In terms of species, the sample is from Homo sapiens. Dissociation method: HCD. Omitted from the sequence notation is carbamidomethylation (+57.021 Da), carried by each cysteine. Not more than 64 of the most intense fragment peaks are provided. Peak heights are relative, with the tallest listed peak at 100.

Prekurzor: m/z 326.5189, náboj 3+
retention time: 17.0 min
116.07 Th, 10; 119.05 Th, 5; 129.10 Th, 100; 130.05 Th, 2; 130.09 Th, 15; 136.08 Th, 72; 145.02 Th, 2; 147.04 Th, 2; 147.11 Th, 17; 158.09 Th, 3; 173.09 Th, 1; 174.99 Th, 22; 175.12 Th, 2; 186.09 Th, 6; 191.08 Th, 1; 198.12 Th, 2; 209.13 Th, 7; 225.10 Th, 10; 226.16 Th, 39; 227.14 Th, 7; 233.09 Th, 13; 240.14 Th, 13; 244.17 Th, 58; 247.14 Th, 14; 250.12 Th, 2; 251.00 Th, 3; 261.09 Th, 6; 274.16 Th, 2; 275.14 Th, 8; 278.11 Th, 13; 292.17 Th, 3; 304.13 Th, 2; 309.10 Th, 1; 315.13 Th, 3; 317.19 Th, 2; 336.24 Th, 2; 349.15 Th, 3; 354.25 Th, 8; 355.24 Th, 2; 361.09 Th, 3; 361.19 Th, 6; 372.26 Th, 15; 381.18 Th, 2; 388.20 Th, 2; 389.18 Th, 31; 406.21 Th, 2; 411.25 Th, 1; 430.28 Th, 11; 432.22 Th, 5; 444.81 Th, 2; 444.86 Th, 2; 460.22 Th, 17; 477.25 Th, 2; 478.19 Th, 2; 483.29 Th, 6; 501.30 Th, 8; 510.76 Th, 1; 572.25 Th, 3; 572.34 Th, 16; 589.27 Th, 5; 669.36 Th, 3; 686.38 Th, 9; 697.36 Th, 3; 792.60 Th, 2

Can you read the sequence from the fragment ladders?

Precursor (3+) at m/z 326.5189: neutral mass 976.535 Da.

Take water plus a proton (19.018) as the start and read the y series from the C-terminus:
y1 147.11: +128.09 = K
y2 244.17: +97.06 = P
y3 372.26: +128.09 = K
y4 501.30: +129.04 = E
y5 572.34: +71.04 = A
y6 686.38: +114.04 = N
What is left from the last y ion to MH+: 291.16 = tentatively K + Y, order unknown

The b series is read from the N-terminus and starts from a proton (1.007):
b2 292.17: +291.16 = tentatively K + Y, order unknown
b3 406.21: +114.04 = N
b4 477.25: +71.04 = A

Together the steps give (291.16 Da)NAEKPK, with each open stretch written as its mass.

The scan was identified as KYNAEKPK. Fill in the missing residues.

KY weighs 291.158, for the gap of 291.16.
The whole peptide comes to 976.534 Da, against 976.535 measured.

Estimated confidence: firm
Labelled peaks: 147.11 y(1) +K, 244.17 y(2) +P, 372.26 y(3) +K, 501.30 y(4) +E, 572.34 y(5) +A, 686.38 y(6) +N, 292.17 b(2) +KY, 406.21 b(3) +N, 477.25 b(4) +A, 129.10 y(1)-H2O, 130.09 y(1)-NH3, 226.16 y(2)-H2O, 227.14 y(2)-NH3, 354.25 y(3)-H2O, 355.24 y(3)-NH3, 483.29 y(4)-H2O, 669.36 y(6)-NH3, 274.16 b(2)-H2O, 275.14 b(2)-NH3, 388.20 b(3)-H2O, 389.18 b(3)-NH3, 460.22 b(4)-NH3, 158.09 int. NA-CO, 186.09 int. NA, 250.12 int. YN-CO, 278.11 int. YN, 315.13 int. NAE, 349.15 int. YNA, 478.19 int. YNAE, 136.08 imm. Y